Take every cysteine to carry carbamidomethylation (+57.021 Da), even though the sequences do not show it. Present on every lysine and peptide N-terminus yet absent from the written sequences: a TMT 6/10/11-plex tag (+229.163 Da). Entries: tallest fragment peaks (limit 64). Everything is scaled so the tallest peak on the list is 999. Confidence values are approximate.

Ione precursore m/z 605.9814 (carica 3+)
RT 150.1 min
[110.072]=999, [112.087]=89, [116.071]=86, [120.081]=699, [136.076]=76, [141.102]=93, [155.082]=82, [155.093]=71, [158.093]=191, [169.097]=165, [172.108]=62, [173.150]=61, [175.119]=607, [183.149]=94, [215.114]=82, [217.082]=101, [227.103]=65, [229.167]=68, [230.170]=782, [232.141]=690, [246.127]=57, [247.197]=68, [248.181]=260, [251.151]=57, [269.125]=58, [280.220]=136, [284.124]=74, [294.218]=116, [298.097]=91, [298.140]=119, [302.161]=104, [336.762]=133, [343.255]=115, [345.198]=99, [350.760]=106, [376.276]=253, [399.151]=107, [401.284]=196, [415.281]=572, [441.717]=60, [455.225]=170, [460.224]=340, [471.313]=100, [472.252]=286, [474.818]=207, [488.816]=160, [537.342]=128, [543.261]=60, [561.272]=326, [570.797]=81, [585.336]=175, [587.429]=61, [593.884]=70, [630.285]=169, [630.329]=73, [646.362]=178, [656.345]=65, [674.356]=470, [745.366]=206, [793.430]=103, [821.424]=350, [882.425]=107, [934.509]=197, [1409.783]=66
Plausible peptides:
* DDTLFLHCLPAER | very high
Modified residues: only the fixed ones | Elemental formula: C77[13C]4H127N20[15N]O24S | Monoisotopic mass: 1814.9188 Da | Error: +2.0 ppm | Share of listed intensity explained: 59% | Backbone bonds with an ion: 10 of 12 | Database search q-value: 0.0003 | Measured neutral mass: 1814.922 Da
Explained peaks:
[110.072]=999 <Imm-H>, [112.087]=89 <Imm-R-NH3>, [116.071]=86 <unknown>, [120.081]=699 <Imm-F>, [136.076]=76 <unknown>, [141.102]=93 <internal PA-CO>, [155.082]=82 <unknown>, [155.093]=71 <unknown>, [158.093]=191 <y1-NH3>, [169.097]=165 <internal PA>, [172.108]=62 <unknown>, [173.150]=61 <unknown>, [175.119]=607 <y1>, [183.149]=94 <unknown>, [215.114]=82 <unknown>, [217.082]=101 <internal DT>, [227.103]=65 <unknown>, [229.167]=68 <unknown>, [230.170]=782 <intact tag>, [232.141]=690 <unknown>, [246.127]=57 <unknown>, [247.197]=68 <unknown>, [248.181]=260 <unknown>, [251.151]=57 <internal LH>, [269.125]=58 <unknown>, [280.220]=136 <unknown>, [284.124]=74 <unknown>, [294.218]=116 <unknown>, [298.097]=91 <internal HC>, [298.140]=119 <internal PAE>, [302.161]=104 <unknown>, [336.762]=133 <unknown>, [343.255]=115 <unknown>, [345.198]=99 <b1>, [350.760]=106 <unknown>, [376.276]=253 <unknown>, [399.151]=107 <unknown>, [401.284]=196 <unknown>, [415.281]=572 <unknown>, [441.717]=60 <y7 2+>, [455.225]=170 <y4-NH3>, [460.224]=340 <b2>, [471.313]=100 <unknown>, [472.252]=286 <y4>, [474.818]=207 <unknown>, [488.816]=160 <unknown>, [537.342]=128 <unknown>, [543.261]=60 <b3-H2O>, [561.272]=326 <b3>, [570.797]=81 <unknown>, [585.336]=175 <y5>, [587.429]=61 <unknown>, [593.884]=70 <unknown>, [630.285]=169 <unknown>, [630.329]=73 <unknown>, [646.362]=178 <a4>, [656.345]=65 <b4-H2O>, [674.356]=470 <b4>, [745.366]=206 <y6>, [793.430]=103 <a5>, [821.424]=350 <b5>, [882.425]=107 <y7>, [934.509]=197 <b6>, [1409.783]=66 <unknown>

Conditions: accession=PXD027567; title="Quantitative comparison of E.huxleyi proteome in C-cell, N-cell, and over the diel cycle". The sample was prepared from Emiliania huxleyi. Cells sonicated in SDS buffer, FASP/on-filter tryptic digest, TMT labelling, C18 desalting; nanoLC (EASY-nLC 1000, C18, 4 h gradient) on Q Exactive HF. The digesting enzyme was trypsin. The fragmentation method was HCD, and the measurements were made on Q Exactive HF.